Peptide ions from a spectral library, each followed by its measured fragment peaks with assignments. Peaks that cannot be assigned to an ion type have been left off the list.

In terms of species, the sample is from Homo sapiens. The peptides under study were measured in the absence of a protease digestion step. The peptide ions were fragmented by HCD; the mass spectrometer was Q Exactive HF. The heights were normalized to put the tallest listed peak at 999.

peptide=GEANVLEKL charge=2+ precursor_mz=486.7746
72.082|466 <Imm-V>
84.045|124 <Imm-E-18>
84.082|185 <Imm-K-17>
86.097|999 <Imm-L/I>
87.056|57 <Imm-N>
102.056|207 <Imm-E>
132.102|285 <y1>
159.077|406 <a2>
187.072|502 <b2>
258.110|57 <b3>
260.198|273 <y2>
285.157|96 <int(ANV)>
371.230|98 <y3-18>
389.241|92 <y3>
502.325|118 <y4>
601.394|49 <y5>
786.473|79 <y7>
Confidence: very high